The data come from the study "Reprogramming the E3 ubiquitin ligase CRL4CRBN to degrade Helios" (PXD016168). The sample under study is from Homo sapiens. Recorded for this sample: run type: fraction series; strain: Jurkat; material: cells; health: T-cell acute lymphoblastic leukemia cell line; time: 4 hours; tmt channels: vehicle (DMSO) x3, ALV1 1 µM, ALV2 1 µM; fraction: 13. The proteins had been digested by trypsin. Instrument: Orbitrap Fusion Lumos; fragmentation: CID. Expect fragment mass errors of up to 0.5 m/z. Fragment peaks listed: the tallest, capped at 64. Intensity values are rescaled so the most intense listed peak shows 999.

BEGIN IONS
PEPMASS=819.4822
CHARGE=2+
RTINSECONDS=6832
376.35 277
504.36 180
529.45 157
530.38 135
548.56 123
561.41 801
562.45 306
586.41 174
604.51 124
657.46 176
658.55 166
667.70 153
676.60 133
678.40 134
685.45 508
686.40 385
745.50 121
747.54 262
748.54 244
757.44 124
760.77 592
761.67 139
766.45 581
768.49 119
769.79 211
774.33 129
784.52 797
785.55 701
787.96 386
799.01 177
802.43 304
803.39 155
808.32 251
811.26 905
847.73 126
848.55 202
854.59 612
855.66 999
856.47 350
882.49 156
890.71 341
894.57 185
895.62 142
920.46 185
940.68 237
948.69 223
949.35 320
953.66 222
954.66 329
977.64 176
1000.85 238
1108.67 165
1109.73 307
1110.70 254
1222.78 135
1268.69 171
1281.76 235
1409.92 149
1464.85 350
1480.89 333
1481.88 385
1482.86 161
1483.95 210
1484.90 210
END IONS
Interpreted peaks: b4+ (529.45), y4+ (530.38), b5+ (586.41), a6+ (657.46), y14++ (676.60), b6+ (685.45), y7+ (757.44), b7-H2O+ (766.45), b7+ (784.52), y8+ (854.59), y9+ (953.66), b11+ (1108.67), y11+ (1109.73), y11+ iso1 (1110.70)
Candidate sequences:
- (tmt)-GAGNGVVPAGVILER, 99%
Molecular formula: C69[13C]4H125N20[15N]O21
Calculated monoisotopic mass: 1636.9463 Da
Precursor mass error: +2.1 ppm
Matched intensity: 24%
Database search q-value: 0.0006
From protein: Mediator of DNA damage checkpoint protein 1 (MDC1, Q14676)
Position in protein: 277-291
Measured neutral mass: 1636.950 Da
Residues the ladder does not order: A2-N4, A9-V11, I12-R15